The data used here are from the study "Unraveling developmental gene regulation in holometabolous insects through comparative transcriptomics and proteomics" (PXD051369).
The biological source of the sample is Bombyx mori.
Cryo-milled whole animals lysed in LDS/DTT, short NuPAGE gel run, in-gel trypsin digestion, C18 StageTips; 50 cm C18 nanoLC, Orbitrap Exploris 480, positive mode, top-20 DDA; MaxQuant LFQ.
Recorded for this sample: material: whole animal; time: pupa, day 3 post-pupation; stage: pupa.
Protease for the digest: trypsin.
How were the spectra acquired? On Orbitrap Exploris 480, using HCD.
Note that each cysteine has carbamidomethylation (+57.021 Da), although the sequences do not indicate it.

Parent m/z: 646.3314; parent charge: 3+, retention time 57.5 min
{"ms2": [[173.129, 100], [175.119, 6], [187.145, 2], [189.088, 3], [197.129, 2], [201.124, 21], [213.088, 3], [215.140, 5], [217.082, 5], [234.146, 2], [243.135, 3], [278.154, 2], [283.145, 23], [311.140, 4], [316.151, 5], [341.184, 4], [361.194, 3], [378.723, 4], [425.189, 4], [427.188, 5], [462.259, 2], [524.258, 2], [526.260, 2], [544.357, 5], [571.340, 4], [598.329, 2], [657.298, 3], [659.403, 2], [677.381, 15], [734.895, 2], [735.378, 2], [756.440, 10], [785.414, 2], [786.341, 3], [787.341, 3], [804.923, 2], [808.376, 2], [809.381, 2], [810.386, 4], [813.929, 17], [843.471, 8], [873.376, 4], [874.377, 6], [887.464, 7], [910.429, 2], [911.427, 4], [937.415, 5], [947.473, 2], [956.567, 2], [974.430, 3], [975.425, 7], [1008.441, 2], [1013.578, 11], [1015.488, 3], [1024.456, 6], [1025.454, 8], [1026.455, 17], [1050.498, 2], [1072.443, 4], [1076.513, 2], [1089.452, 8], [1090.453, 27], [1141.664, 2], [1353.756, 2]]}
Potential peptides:
1) YFGTDPDKGLSPDQIKR: 0.99
Molecular formula: C86H133N23O28; Calculated monoisotopic mass: 1935.9690 Da; Mass error: +1.7 ppm; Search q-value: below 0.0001; Organism: Bombyx mori; Neutral mass: 1935.972 Da
Peak assignments: y1 175.119 | a2 283.145 | b2 311.140 | PDK internal 341.184 | y6²⁺ 378.723 | y4 544.357 | y10²⁺ 571.340 | y12²⁺ 677.381 | y13²⁺ 734.895 | y6 756.440 | y14²⁺ 785.414 | y15-H2O²⁺ 804.923 | b15-NH3²⁺ 809.381 | y15²⁺ 813.929 | y7 843.471 | y16²⁺ 887.464 | y9 1013.578 | b10-H2O 1076.513 | y10 1141.664 | y12 1353.756